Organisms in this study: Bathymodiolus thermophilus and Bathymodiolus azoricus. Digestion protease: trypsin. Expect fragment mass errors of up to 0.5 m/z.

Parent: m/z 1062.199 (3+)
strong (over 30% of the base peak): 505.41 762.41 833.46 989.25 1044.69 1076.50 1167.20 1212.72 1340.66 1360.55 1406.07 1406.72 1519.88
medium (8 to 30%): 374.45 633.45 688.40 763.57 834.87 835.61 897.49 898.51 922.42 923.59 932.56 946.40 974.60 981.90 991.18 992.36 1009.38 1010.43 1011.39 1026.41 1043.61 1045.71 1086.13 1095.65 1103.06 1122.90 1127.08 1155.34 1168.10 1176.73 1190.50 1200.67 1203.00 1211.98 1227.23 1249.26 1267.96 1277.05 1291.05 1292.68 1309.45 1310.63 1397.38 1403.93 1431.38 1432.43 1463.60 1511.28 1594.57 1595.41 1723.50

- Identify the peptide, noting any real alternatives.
  TIYNLTEQLGNLAYEASLEEVAEQMNLK - 99%

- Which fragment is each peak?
  374.45 is y3+, 505.41 is y4+, 633.45 is y5+, 688.40 is b6-H2O+, 762.41 is y6+, 763.57 is y6+ M+1, 833.46 is y7+, 835.61 is b7+, 932.56 is y8+, 946.40 is b8-NH3+, 989.25 is b18-H2O++, 1026.41 is y18++, 1043.61 is y9-H2O+, 1076.50 is b9+, 1127.08 is b20++, 1176.73 is b21++, 1190.50 is y10+, 1277.05 is b23++, 1291.05 is y23++, 1340.66 is b24++, 1360.55 is b12+, 1397.38 is b25-H2O++, 1406.07 is b25++, 1463.60 is b26++, 1519.88 is b27++

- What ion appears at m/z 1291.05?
  The peak at m/z 1291.05 is y23++: the last 23 residues (TEQLGNLAYEASLEEVAEQMNLK), charge 2+.